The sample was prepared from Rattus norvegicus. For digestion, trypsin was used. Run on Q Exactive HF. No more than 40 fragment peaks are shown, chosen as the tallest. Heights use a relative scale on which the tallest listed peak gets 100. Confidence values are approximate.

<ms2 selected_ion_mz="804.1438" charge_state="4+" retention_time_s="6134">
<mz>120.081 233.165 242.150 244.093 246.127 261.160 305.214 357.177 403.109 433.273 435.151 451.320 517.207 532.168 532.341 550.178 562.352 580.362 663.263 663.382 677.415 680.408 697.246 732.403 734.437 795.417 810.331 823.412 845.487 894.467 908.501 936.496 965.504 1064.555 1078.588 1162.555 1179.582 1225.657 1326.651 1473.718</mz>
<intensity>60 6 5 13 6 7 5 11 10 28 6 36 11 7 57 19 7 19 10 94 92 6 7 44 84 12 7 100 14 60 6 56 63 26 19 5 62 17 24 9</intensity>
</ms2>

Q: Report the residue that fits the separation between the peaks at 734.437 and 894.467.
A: The step is 160.030; cysteine (C) with carbamidomethylation has residue mass 160.031 and matches it.

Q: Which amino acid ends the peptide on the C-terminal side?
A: It is lysine (K).

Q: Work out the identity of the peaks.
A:
451.320	y1
580.362	y2
677.415	y3
734.437	y4
894.467	y5
965.504	y6
1078.588	y7
1225.657	y8
433.273	b1
532.341	b2
663.382	b3
823.412	b4
936.496	b5
1064.555	b6
1179.582	b7
1326.651	b8
1473.718	b9
562.352	y2-H2O
1162.555	b7-NH3
795.417	a4
908.501	a5
233.165	int IF-CO
242.150	int LQ
244.093	int QD
261.160	int IF
357.177	int LQD
403.109	int GDDD
435.151	int FGDD
517.207	int C[+57.0215]LQD
120.081	immonium F
305.214	tag ion

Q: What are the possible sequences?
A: [+304.2071]-QVMC[+57.0215]LQDFFGDDDIFIAC[+57.0215]GPEK[+304.2071], probability 0.99